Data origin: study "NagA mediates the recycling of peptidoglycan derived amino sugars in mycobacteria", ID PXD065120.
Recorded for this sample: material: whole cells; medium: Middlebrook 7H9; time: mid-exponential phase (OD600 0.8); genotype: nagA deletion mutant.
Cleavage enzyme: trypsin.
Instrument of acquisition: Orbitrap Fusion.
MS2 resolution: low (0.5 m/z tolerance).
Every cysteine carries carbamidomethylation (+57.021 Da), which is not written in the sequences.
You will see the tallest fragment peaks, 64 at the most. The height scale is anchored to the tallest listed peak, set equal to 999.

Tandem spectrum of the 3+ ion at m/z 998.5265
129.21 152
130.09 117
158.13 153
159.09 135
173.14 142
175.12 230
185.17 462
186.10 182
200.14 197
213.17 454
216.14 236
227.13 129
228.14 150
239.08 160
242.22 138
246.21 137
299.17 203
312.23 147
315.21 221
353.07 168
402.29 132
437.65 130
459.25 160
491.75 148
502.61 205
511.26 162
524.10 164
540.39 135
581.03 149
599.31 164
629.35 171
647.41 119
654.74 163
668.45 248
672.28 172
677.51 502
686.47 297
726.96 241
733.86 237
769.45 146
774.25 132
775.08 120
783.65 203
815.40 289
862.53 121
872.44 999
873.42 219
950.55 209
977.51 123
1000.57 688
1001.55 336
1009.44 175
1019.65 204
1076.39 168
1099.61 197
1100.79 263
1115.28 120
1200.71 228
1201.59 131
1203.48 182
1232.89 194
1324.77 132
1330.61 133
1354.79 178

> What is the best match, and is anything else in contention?
VLDDSGSGLNRPAAVIVETVQGEGGLNVAR [0.99]

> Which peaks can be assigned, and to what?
[(872.44, "y9"), (1000.57, "y10"), (677.51, "b14^2"), (185.17, "a2"), (213.17, "b2"), (1001.55, "y10 13C"), (686.47, "y7"), (815.40, "y8"), (668.45, "y7-H2O or b14-H2O^2"), (726.96, "b15^2"), (175.12, "y1"), (1200.71, "y12"), (315.21, "y6^2"), (873.42, "y9 13C"), (783.65, "b16^2"), (1099.61, "y11"), (1232.89, "y25^2"), (629.35, "y6"), (459.25, "y4"), (158.13, "y1-NH3"), (228.14, "y2-H2O"), (173.14, "y3^2"), (246.21, "y2"), (1201.59, "y12 13C")]

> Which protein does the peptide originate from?
Diaminobutyrate--2-oxoglutarate transaminase (ectB, A0QZ52), residues 199 to 228.

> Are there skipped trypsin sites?
There are none.